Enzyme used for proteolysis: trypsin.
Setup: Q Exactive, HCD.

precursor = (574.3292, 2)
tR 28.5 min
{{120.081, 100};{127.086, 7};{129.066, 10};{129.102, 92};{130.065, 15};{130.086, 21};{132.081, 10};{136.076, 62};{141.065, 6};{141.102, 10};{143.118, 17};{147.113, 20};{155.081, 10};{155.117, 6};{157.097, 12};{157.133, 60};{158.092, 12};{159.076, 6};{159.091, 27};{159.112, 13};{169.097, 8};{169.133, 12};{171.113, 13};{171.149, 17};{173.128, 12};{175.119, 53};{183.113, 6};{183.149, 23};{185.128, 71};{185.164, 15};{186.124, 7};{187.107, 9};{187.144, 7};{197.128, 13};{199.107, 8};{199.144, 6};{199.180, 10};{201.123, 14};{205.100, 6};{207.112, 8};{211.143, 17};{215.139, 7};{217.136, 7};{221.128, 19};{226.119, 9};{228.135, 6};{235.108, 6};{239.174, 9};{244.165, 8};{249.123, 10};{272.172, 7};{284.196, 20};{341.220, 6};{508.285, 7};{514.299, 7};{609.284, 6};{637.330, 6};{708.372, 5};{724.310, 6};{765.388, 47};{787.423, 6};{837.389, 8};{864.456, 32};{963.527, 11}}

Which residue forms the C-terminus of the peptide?
Arginine, written R.

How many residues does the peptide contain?
Number of residues: 11.

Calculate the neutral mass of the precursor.
1146.644 Da; that is (m/z − 1.00728) times 2.

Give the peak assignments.
175.119 (y1 +R), 508.285 (y4 +VFS), 637.330 (y5 +E), 708.372 (y6 +A), 765.388 (y7 +G), 864.456 (y8 +V), 963.527 (y9 +V), 185.128 (b2 +AL), 284.196 (b3 +V), 158.092 (y1-NH3), 157.133 (a2), 228.135 (int. VGA), 120.081 (immonium F)

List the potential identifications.
ALVVGAEVFSR
Certainty: 99%

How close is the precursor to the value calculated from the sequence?
Using the theoretical m/z of 574.3271, one obtains an error of +3.6 ppm.

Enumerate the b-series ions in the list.
b2 and b3.

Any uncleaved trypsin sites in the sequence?
It has none.

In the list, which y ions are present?
y1, y4, y5, y6, y7, y8 and y9.